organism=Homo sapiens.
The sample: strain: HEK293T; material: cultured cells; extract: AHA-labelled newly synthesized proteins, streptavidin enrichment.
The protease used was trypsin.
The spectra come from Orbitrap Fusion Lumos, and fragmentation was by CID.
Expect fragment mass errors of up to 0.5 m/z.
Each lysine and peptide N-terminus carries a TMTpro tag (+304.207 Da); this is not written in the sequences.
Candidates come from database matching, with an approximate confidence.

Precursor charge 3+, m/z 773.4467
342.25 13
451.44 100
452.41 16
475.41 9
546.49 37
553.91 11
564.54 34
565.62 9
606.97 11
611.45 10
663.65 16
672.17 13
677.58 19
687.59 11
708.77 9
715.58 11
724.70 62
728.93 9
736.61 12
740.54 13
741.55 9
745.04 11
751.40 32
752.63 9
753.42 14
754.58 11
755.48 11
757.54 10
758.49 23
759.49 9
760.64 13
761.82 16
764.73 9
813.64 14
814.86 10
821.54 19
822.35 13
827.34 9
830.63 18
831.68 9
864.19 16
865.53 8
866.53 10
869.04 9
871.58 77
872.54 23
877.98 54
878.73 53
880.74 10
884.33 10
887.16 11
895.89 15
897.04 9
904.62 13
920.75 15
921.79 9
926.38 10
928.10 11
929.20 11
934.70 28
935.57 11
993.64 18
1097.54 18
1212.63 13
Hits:
- GLAPDLPEDLYH(+15.99)LIK	75%
- other	25%
Matched peaks:
y(1) 451.44
y(2) 564.54
y(3) 677.58
y(4) 830.63
y(5) 993.64
y(7)++ 611.45
y(9)++ 724.70
y(12)++ 887.16
b(2) 475.41
b(5) 758.49
b(6) 871.58
b(9) 1212.63
b(9)++ 606.97
b(10)++ 663.65
b(11)++ 745.04
b(12)++ 821.54
b(13)++ 877.98
b(14)++ 934.70
y(4)-NH3 813.64
b(5)-H2O 740.54
b(13)-H2O++ 869.04
b(3) or y(2)-H2O 546.49
y(1) 13C 452.41
y(2) 13C 565.62
b(5) 13C 759.49
y(4) 13C 831.68
b(6) 13C 872.54